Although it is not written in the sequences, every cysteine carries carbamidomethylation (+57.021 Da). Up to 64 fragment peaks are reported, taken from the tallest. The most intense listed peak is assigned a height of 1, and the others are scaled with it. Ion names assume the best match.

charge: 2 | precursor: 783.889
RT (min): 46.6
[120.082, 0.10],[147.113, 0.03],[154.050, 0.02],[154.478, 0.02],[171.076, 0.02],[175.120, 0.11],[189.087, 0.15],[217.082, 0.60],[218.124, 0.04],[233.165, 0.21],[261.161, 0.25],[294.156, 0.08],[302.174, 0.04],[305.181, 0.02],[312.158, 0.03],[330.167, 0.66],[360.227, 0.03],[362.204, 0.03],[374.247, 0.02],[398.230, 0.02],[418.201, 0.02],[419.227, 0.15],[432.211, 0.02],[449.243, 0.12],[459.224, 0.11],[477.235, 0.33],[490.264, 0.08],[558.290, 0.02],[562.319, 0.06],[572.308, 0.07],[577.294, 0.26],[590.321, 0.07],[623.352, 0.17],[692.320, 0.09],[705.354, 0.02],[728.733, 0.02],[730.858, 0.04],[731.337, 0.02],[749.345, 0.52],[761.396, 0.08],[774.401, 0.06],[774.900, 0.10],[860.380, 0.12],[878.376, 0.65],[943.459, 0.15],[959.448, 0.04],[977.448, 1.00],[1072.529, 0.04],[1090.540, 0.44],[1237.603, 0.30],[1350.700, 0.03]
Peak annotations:
- 120.08: immonium F
- 147.11: y1
- 189.09: a2
- 217.08: b2
- 233.17: int. IF-28
- 261.16: int. IF
- 302.17: a3
- 305.18: y3
- 312.16: b3-18
- 330.17: b3
- 360.23: int. FIV
- 362.20: y4
- 374.25: int. IFI
- 419.23: y5
- 449.24: a4
- 459.22: b4-18
- 477.24: b4
- 490.26: y6
- 572.31: b5-18
- 577.29: y7
- 590.32: b5
- 692.32: y8
- 731.34: y9-18
- 749.35: y9
- 860.38: y10-18
- 878.38: y10
- 959.45: y11-18
- 977.45: y11
- 1072.53: y12-18
- 1090.54: y12
- 1237.60: y13
- 1350.70: y14
Candidates:
1) SEIFIVEGDSAGGSAK (very strong)
Theoretical neutral mass: 1565.7573 Da
Share of listed intensity explained: 86%
Cleavages seen: 13 of 15
Precursor neutral mass: 1565.763 Da

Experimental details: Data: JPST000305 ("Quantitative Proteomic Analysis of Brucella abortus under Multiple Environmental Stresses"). The sample material stems from Brucella abortus. Recorded for this sample: strain: 104-M; material: cells. The protein sample was treated with trypsin for digestion. Recorded on Q Exactive.